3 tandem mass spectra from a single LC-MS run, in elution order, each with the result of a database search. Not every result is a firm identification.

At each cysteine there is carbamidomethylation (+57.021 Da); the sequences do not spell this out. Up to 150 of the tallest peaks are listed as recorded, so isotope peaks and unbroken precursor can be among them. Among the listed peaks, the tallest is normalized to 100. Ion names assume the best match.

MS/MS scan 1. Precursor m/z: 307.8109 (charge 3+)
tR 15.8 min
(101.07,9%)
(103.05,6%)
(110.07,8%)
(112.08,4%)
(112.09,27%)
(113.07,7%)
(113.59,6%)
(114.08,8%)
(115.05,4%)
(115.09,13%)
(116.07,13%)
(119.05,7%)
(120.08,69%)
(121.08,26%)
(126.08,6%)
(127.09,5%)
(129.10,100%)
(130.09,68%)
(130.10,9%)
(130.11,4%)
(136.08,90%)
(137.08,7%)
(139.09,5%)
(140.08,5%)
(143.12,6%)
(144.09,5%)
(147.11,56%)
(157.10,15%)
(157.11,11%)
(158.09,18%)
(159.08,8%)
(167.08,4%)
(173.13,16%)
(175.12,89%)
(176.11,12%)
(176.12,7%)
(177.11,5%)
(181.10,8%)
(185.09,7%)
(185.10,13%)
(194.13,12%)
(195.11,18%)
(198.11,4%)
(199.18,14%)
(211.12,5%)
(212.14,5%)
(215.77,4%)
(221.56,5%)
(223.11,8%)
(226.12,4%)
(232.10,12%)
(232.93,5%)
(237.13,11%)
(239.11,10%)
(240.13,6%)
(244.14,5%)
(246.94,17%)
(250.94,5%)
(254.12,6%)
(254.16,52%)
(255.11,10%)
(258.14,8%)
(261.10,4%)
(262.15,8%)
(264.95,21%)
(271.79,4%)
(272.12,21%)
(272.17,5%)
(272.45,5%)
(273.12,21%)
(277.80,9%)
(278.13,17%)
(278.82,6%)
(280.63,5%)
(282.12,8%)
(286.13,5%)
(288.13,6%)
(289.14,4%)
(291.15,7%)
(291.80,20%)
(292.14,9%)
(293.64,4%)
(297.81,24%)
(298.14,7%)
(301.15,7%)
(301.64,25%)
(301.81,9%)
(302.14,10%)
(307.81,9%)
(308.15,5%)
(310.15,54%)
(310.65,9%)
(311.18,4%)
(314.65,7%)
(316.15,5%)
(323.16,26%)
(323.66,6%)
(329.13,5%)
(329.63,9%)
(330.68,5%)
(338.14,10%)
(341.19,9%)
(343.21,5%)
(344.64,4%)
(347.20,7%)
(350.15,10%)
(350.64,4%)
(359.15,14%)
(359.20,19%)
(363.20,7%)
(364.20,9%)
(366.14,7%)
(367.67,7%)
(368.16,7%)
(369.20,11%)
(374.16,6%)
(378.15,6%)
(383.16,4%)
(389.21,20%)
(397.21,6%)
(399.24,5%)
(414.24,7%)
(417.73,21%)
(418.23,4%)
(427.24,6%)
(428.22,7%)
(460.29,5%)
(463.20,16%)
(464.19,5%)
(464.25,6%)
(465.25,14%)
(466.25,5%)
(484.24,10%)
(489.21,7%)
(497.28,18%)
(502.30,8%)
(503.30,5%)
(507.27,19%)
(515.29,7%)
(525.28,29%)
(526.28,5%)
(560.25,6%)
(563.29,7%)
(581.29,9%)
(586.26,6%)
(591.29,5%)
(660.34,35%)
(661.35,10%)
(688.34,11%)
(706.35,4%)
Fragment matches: none made
Possible identities: none found
Precursor neutral mass: 920.411 Da

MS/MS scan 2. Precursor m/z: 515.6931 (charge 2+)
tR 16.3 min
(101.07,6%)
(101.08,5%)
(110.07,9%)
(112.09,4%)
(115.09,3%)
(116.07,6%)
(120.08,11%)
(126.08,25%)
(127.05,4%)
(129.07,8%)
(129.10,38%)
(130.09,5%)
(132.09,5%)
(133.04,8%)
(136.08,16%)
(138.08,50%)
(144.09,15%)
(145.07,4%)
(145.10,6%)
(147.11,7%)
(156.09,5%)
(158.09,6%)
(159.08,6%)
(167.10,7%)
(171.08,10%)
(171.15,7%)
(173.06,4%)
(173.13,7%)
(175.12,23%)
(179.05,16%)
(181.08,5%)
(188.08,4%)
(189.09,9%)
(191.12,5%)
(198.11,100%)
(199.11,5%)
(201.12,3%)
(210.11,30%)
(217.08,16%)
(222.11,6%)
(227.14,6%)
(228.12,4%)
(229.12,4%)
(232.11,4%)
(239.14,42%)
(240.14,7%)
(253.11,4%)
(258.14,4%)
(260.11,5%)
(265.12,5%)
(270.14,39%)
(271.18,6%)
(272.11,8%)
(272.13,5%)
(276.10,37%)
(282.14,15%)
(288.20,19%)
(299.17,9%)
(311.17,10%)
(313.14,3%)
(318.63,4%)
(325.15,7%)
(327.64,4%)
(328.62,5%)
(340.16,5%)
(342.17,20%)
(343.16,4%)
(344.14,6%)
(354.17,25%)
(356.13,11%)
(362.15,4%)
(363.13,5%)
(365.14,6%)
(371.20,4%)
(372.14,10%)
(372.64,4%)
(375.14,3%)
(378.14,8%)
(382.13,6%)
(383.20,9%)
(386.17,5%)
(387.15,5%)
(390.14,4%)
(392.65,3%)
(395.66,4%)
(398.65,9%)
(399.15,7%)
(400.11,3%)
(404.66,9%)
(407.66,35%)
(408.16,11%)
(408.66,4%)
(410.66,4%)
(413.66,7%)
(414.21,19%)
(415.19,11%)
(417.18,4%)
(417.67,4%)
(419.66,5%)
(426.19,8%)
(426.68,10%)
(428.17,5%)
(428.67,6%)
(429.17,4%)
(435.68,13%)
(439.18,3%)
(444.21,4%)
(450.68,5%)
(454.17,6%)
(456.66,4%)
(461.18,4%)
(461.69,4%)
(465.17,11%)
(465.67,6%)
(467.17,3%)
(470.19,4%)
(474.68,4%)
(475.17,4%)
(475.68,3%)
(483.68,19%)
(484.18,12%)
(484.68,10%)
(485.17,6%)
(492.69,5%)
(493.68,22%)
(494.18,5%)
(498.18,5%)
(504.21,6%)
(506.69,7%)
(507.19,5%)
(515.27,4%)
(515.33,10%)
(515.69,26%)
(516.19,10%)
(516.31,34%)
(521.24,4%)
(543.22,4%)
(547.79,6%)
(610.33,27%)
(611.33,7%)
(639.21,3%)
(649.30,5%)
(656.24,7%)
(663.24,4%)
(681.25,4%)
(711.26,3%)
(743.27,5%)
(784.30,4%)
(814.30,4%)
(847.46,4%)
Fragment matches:
* 276.10 = y2
* 407.66 = y7^2
* 515.69 = precursor^2
* 217.08 = b2
* 179.05 = y1
* 408.16 = y7^2 M+1
* 465.17 = y8^2
* 372.14 = y6^2
* 516.19 = precursor^2 M+1
* 426.68 = b8^2
* 398.65 = y7-H2O^2
* 189.09 = a2
* 133.04 = Imm-C(cam)
* 378.14 = b7^2
* 399.15 = y7-NH3^2
* 656.24 = y5
* 506.69 = precursor-H2O^2
* 465.67 = y8^2 M+1
* 743.27 = y6
* 328.62 = y5^2
* 507.19 = precursor-H2O^2 M+1
* 363.13 = y6-H2O^2
* 408.66 = y7^2 M+2
* 814.30 = y7
* 372.64 = y6^2 M+1
* 456.66 = y8-NH3^2
* 417.67 = b8-H2O^2
* 639.21 = y5-NH3
Possible identities: {"TDASDVKPC with a calcium ion in place of two protons (+37.947 Da) (unlocalised)": 0.90}
Precursor neutral mass: 1029.372 Da

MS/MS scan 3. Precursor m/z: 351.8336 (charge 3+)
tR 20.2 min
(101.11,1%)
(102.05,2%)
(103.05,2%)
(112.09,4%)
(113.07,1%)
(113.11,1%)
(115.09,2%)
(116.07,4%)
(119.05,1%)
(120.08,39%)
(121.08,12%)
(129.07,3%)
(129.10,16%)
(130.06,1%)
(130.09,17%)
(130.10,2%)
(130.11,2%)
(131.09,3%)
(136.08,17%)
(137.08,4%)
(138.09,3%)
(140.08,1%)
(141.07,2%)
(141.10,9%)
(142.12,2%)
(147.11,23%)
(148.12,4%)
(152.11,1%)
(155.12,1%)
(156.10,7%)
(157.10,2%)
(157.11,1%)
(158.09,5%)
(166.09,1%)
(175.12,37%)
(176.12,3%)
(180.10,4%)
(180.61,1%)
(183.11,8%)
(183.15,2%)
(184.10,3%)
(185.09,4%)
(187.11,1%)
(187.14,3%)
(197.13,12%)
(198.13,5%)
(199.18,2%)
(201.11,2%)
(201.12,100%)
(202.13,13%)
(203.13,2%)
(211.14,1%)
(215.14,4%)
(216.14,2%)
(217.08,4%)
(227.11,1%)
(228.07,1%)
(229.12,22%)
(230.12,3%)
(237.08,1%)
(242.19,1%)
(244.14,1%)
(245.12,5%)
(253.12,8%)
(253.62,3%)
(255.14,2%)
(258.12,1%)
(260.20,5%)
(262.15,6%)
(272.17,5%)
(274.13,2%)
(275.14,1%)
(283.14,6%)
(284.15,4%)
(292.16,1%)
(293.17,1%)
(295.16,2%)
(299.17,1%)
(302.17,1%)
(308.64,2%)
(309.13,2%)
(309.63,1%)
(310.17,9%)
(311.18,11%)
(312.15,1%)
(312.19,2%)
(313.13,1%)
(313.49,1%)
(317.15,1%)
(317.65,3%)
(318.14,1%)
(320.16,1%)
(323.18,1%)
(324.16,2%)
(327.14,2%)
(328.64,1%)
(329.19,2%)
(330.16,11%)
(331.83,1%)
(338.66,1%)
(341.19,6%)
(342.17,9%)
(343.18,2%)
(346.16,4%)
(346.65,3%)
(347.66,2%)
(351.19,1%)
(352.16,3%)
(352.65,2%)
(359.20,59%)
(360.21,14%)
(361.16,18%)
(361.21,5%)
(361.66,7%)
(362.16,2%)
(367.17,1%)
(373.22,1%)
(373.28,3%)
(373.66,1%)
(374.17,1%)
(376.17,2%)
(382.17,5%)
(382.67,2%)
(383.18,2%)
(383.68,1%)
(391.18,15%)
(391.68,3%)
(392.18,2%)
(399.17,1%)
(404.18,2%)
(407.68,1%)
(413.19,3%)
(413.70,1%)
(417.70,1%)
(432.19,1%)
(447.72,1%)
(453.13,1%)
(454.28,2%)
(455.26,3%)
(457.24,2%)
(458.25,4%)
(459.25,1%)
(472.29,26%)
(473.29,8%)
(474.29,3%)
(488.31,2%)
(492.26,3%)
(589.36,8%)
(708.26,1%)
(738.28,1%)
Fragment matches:
* 201.12 = a2
* 175.12 = y1
* 472.29 = y4
* 229.12 = b2
* 361.16 = y6-NH3^2
* 202.13 = a2 M+1
* 473.29 = y4 M+1
* 158.09 = y1-NH3
* 272.17 = y2
* 346.16 = precursor-NH3^3
* 112.09 = Imm-R-NH3
* 474.29 = y4 M+2
* 413.19 = y7^2
* 230.12 = b2 M+1
* 455.26 = y4-NH3
* 176.12 = y1 M+1
* 404.18 = y7-H2O^2
* 454.28 = y4-H2O
* 255.14 = y2-NH3
* 157.11 = y1-H2O
* 373.22 = y3
* 313.49 = y8^3
Possible identities: {"DISEVVTPR with a calcium ion in place of two protons (+37.947 Da); the site is not settled": 0.90}
Precursor neutral mass: 1052.479 Da

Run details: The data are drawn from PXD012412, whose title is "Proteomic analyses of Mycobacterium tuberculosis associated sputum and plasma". Species in the dataset: Mycobacterium tuberculosis and Homo sapiens. Sample conditions: material: blood plasma; extract: FASP tryptic digest. Proteins were proteolysed with trypsin. Recorded with HCD fragmentation (instrument: Q Exactive).